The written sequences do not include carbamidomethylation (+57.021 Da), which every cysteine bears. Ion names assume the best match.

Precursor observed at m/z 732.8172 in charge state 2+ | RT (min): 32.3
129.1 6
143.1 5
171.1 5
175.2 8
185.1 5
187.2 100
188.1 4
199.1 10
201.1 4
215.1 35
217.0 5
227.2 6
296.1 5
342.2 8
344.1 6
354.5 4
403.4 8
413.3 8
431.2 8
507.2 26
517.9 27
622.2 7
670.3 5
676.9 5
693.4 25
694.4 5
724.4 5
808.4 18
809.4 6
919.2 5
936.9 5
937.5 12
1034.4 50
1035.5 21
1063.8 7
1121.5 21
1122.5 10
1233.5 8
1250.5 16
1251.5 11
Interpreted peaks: 175.2 -> y1, 507.2 -> y4, 622.2 -> y5, 693.4 -> y6, 808.4 -> y7, 937.5 -> y8, 1034.4 -> y9, 517.9 -> y9++, 1121.5 -> y10, 1250.5 -> y11, 215.1 -> b2, 344.1 -> b3, 431.2 -> b4, 1233.5 -> y11-NH3, 413.3 -> b4-H2O, 187.2 -> a2, 694.4 -> y6 isotope, 809.4 -> y7 isotope, 1035.5 -> y9 isotope, 1122.5 -> y10 isotope, 1251.5 -> y11 isotope
Candidate peptides:
1. TLESPEDADSMNR (confidence 99%)
Molecular formula: C57H93N17O26S
Share of listed intensity explained: 80%
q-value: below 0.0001

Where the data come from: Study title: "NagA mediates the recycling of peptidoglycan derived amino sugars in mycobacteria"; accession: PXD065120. Source species: Mycolicibacterium smegmatis. Sample conditions: material: whole cells; medium: Middlebrook 7H9; time: mid-exponential phase (OD600 0.8); genotype: wild type. Peptides were generated by digestion with trypsin. Data were collected on Orbitrap Fusion. Fragment tolerance: 0.5 m/z.